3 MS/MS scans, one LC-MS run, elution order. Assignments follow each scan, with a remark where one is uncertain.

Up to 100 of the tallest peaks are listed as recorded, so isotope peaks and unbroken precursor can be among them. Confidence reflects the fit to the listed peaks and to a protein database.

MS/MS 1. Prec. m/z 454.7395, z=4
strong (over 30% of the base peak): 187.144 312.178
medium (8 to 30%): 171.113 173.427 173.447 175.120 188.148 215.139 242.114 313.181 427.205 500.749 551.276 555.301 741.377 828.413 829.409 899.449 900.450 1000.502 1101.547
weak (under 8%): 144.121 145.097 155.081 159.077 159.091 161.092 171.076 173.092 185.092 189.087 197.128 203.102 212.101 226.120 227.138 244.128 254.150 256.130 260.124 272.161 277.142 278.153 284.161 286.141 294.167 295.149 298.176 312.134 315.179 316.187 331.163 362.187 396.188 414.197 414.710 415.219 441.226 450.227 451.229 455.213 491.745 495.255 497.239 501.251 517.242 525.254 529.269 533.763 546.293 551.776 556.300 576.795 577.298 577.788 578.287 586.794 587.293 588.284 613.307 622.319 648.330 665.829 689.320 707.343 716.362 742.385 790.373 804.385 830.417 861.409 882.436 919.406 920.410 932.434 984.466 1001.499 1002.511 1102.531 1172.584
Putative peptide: GITITSAATTASWKDHR
Probability: 0.99
Other candidates: none close
Bond coverage: 15 of 16 | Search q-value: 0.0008 | From protein: Elongation factor G (fusA, Q18CF4) | Position in protein: 60-76 | Organism: Clostridioides difficile | Order not shown by the fragments: G1-I2
What each peak is:
ion	m/z
int. AT-CO	145.097
int. AT-H2O	155.081
int. SA	159.077
imm W	159.091
int. TS-CO	161.092
int. TS-H2O	171.076
b2	171.113
int. AT	173.092
y1	175.120
int. TT-H2O	185.092
int. IT-CO	187.144
int. IT-CO isotope	188.148
int. TS	189.087
int. IT-H2O	197.128
int. TT	203.102
int. IT	215.139
int. TSA-H2O	242.114
int. KD	244.128
b3-H2O	254.150
int. TSA	260.124
b3	272.161
y4^2	278.153
y2-H2O	294.167
y2-NH3	295.149
int. TIT-H2O	298.176
y2	312.178
y2 isotope	313.181
int. WK	315.179
int. TIT	316.187
int. TSAA	331.163
y5-H2O^2	362.187
y6^2	414.710
y3	427.205
y7-H2O^2	441.226
y7^2	450.227
y8-H2O^2	491.745
y8^2	500.749
y8^2 isotope	501.251
int. SWKD	517.242
y9^2	551.276
y9^2 isotope	551.776
y4	555.301
y4 isotope	556.300
y10-H2O^2	577.788
y10-H2O^2 isotope	578.287
y10^2	586.794
y10^2 isotope	587.293
y11-H2O^2	613.307
y11^2	622.319
y12^2	665.829
y13-H2O^2	707.343
y13^2	716.362
y5	741.377
y5 isotope	742.385
y6	828.413
y6 isotope	829.409
y6 2nd isotope	830.417
y7	899.449
y7 isotope	900.450
y8	1000.502
y8 isotope	1001.499
y8 2nd isotope	1002.511
y9	1101.547
y10	1172.584

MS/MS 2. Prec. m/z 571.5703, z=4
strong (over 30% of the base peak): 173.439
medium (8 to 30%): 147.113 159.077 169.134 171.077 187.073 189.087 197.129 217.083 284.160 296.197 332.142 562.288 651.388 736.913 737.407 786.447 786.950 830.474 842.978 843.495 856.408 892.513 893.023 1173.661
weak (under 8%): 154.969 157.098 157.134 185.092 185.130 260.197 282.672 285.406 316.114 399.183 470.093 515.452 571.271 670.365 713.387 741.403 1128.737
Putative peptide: TDSPVVLVGNKLDESQKNVLK
Probability: 0.45
Other candidates: TDSPVVIVGNKLDESQKNVLK (0.45)
What each peak is, assuming the first:
ion	m/z
y1	147.113
a2	189.087
b2	217.083
y2	260.197
int. SPV	284.160
int. PVV	296.197
y11^2	651.388
y13^2	736.913
y14^2	786.447
y14^2 isotope	786.950
y15^2	842.978
y16^2	892.513
y10	1173.661

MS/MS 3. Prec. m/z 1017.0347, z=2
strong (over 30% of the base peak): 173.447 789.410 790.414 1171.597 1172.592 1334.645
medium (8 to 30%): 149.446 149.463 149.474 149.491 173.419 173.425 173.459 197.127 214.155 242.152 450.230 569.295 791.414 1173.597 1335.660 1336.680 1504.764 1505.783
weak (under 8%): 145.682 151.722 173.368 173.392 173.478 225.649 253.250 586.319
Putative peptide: QISSLGIYPAVDPLESTSR
Probability: 0.90
Other candidates: none close
Bond coverage: 6 of 18 | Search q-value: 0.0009 | From protein: ATP synthase subunit beta (atpD, Q180W5) | Position in protein: 328-346 | Organism: Clostridioides difficile | Order not shown by the fragments: Q1-I2, S3-L5, I7-Y8, P9-D12, P13-E15, S16-R19
What each peak is:
ion	m/z
a2	214.155
b2	242.152
y4	450.230
b6-NH3	569.295
b6	586.319
y7	789.410
y7 isotope	790.414
y7 2nd isotope	791.414
y11	1171.597
y11 isotope	1172.592
y11 2nd isotope	1173.597
y14	1504.764

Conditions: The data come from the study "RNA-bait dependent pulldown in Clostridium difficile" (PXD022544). The sample comes from Clostridioides difficile 630. The digesting enzyme was trypsin. Fragmentation was carried out by HCD, with Orbitrap Fusion as the instrument.